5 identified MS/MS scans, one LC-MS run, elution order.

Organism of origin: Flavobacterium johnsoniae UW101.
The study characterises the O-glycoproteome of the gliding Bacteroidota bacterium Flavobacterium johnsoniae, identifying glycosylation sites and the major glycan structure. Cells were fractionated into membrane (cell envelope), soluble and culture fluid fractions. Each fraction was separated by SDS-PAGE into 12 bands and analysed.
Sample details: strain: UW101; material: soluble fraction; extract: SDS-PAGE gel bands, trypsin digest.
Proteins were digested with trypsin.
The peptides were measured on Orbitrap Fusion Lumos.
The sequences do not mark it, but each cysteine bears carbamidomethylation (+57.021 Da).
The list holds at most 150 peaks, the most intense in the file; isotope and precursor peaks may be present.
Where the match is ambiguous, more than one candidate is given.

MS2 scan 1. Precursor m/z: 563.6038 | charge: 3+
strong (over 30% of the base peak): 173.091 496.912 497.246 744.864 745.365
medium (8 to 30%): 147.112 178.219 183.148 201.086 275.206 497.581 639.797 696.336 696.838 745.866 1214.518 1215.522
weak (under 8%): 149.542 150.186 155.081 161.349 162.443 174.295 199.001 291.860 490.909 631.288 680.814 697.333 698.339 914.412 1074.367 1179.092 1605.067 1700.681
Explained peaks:
y1 +K: 147.112
y2 +K: 275.206
y11²⁺: 639.797
y12²⁺ +I: 696.336
y13²⁺ +P: 744.864
y13³⁺: 496.912
b2 +AE: 201.086
y11-NH3²⁺: 631.288
a2: 173.091
internal PIDRSE: 698.339
y13³⁺ 13C: 497.246
y13³⁺ 13C2: 497.581
y12²⁺ 13C: 696.838
y13²⁺ 13C: 745.365
y13²⁺ 13C2: 745.866
Putative peptide: AEPIDRSESENGEKK
Conf.: 90%

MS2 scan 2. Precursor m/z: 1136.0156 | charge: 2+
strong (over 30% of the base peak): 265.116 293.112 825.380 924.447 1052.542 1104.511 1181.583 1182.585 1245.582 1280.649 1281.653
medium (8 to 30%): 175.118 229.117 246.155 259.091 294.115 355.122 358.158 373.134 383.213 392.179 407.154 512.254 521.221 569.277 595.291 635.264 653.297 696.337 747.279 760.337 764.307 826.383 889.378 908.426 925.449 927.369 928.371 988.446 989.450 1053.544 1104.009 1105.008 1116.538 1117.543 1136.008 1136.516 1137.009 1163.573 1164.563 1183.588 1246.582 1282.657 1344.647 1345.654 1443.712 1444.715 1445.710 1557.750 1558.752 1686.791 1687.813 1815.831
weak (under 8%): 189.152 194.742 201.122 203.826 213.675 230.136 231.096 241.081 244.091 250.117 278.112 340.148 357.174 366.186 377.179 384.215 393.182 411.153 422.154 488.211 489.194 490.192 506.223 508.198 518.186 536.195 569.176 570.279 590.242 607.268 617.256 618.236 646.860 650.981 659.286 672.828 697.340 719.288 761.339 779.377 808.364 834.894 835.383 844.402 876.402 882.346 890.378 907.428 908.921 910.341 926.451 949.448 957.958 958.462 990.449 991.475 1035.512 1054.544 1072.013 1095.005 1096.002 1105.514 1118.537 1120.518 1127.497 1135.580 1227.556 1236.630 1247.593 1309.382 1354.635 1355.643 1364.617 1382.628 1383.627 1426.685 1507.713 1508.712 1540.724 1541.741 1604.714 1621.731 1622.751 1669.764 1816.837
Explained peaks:
y1 +R: 175.118
y2 +A: 246.155
y3 +H: 383.213
y4 +E: 512.254
y5 +M(ox): 659.286
y6 +T: 760.337
y7 +E: 889.378
y8 +V: 988.446
y9 +K: 1116.538
y10 +E: 1245.582
y11 +V: 1344.647
y11²⁺: 672.828
y12 +Y: 1507.713
b2 +YE: 293.112
b3 +V: 392.179
b4 +E: 521.221
b6 +EN: 764.307
b7 +Y: 927.369
b11: 1382.628
y3-NH3: 366.186
y5-CH4SO: 595.291
y6-CH4SO: 696.337
y7-CH4SO: 825.380
y8-CH4SO: 924.447
y9-CH4SO: 1052.542
y10-CH4SO: 1181.583
y11-CH4SO: 1280.649
y12-CH4SO: 1443.712
y13-CH4SO: 1557.750
y13-NH3: 1604.714
y14-CH4SO: 1686.791
y15-CH4SO: 1815.831
b6-NH3: 747.279
b7-NH3: 910.341
b11-H2O: 1364.617
a2: 265.116
parent-CH4SO²⁺: 1104.009
parent-NH3²⁺: 1127.497
parent²⁺: 1136.008
internal EVE-H2O: 340.148
internal EEN-H2O: 355.122
internal EVE: 358.158
internal EEN: 373.134
internal NYV: 377.179
internal ENY: 407.154
internal ENYV: 506.223
internal EENY: 536.195
b2 13C: 294.115
y3 13C: 384.215
b3 13C: 393.182
y6-CH4SO 13C: 697.340
y6 13C: 761.339
y7-CH4SO 13C: 826.383
y7 13C: 890.378
y8-CH4SO 13C: 925.449
y8-CH4SO 13C2: 926.451
b7 13C: 928.371
y8 13C: 989.450
y8 13C2: 990.449
y9-CH4SO 13C: 1053.544
y9-CH4SO 13C2: 1054.544
parent-CH4SO²⁺ 13C: 1104.511
parent-CH4SO²⁺ 13C2: 1105.008
parent-CH4SO²⁺ 13C3: 1105.514
y9 13C: 1117.543
y9 13C2: 1118.537
parent²⁺ 13C: 1136.516
parent²⁺ 13C2: 1137.009
y10-CH4SO 13C: 1182.585
y10-CH4SO 13C2: 1183.588
y10 13C: 1246.582
y10 13C2: 1247.593
y11-CH4SO 13C: 1281.653
y11-CH4SO 13C2: 1282.657
y11 13C: 1345.654
b11 13C: 1383.627
y12-CH4SO 13C: 1444.715
y12-CH4SO 13C2: 1445.710
y12 13C: 1508.712
y13-CH4SO 13C: 1558.752
y15-CH4SO 13C: 1816.837
Putative peptide: YEVEENYVEKVETM(ox)EHAR
Conf.: 90%

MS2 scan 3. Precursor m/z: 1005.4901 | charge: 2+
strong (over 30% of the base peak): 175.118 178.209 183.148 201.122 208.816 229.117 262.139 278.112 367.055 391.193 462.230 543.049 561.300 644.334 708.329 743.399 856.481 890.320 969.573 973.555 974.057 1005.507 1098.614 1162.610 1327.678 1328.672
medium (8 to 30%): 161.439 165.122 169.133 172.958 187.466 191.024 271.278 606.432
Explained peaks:
y1 +R: 175.118
y3 +TD: 391.193
y4 +A: 462.230
y5 +V: 561.300
y6 +M(ox): 708.329
y10: 1162.610
b2 +EV: 229.117
y6-CH4SO: 644.334
y7-CH4SO: 743.399
y8-CH4SO: 856.481
y9-CH4SO: 969.573
y10-CH4SO: 1098.614
y12-CH4SO: 1327.678
a2: 201.122
y12-CH4SO 13C: 1328.672
Putative peptide: EVYNINDELLVM(ox)VATDR
Conf.: 90%

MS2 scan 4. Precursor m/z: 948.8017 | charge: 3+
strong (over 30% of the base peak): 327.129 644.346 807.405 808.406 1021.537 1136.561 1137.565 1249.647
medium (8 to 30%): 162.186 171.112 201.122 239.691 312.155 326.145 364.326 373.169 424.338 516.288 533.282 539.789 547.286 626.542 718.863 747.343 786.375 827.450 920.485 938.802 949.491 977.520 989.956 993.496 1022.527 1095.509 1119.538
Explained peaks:
y4: 516.288
y5 +Q: 644.346
y6 +Y: 807.405
y7 +L: 920.485
y8 +T: 1021.537
y9 +D: 1136.561
y10 +I: 1249.647
b2 +LG: 171.112
b4 +SD: 373.169
b10: 1095.509
y9-NH3: 1119.538
internal PNN: 326.145
internal DPN: 327.129
y6 13C: 808.406
y9 13C: 1137.565
Putative peptide: LGSDPNNIHFVGNVMIDTLYQNINR
Conf.: 90%

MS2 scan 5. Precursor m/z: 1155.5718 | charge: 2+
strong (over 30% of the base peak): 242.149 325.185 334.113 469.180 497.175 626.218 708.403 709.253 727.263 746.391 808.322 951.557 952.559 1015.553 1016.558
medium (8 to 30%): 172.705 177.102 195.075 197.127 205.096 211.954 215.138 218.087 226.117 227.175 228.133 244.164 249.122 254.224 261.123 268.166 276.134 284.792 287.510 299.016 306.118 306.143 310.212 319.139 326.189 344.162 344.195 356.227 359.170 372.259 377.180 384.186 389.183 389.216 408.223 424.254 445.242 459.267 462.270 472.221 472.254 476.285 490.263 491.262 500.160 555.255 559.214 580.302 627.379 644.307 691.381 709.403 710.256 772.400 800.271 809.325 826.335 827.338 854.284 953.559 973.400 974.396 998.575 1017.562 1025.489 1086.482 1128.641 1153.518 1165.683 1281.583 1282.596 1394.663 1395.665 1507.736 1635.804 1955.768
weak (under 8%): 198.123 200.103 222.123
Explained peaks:
y4: 459.267
y6 +WT: 746.391
y9 +EYD: 1153.518
y10 +Q: 1281.583
y11 +L: 1394.663
y12 +L: 1507.736
y13 +Q: 1635.804
b2 +GF: 205.096
a2: 177.102
y10 13C: 1282.596
y11 13C: 1395.665
Putative peptide: GFSAQAIQLLQEYDWTGNIR
Conf.: 90%